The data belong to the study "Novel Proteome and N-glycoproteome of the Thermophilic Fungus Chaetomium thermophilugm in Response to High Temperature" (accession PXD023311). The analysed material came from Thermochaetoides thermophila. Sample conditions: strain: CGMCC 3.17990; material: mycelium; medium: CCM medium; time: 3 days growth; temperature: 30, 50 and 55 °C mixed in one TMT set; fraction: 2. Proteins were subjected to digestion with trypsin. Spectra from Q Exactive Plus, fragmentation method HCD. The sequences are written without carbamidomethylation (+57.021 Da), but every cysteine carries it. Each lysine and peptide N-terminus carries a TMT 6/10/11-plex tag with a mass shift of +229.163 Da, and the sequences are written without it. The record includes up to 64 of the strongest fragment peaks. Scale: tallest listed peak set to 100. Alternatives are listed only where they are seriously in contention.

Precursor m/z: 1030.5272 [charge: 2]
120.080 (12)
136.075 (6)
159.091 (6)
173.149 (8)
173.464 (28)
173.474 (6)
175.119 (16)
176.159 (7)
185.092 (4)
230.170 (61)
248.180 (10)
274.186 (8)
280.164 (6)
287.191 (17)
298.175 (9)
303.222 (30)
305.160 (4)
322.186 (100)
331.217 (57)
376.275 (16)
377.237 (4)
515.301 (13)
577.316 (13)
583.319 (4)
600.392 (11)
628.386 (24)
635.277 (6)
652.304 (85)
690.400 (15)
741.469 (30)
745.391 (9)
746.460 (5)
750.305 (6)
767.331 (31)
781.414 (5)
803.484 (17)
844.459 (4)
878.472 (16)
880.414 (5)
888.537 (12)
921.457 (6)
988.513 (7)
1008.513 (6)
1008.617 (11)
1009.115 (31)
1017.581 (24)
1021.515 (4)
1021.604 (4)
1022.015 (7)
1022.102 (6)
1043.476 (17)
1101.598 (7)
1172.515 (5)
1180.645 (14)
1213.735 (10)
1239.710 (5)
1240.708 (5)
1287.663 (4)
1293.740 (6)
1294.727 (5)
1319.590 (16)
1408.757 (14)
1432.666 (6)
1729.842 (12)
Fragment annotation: 175.119 y1; 322.186 y2; 652.304 y5; 767.331 y6; 880.414 y7; 1043.476 y8; 1172.515 y9; 1319.590 y10; 1432.666 y11; 1729.842 y14; 331.217 b1; 515.301 b3; 628.386 b4; 741.469 b5; 888.537 b6; 1017.581 b7; 1180.645 b8; 1408.757 b10; 305.160 y2-NH3; 635.277 y5-NH3; 750.305 y6-NH3; 303.222 a1; 600.392 a4; 1021.515 parent-H2O++; 1022.015 parent-NH3++; 185.092 internal PS; 280.164 internal PSL-H2O; 298.175 internal PSL; 120.080 imm. F; 136.075 imm. Y; 230.170 whole tag
First choice: TPSLIFEYIN[Deamidated]NTDFR, 99%
PTMs: deamidation on N10 | Chemical formula: C92[13C]4H143N20[15N]O29 | Observed mass: 2059.040 Da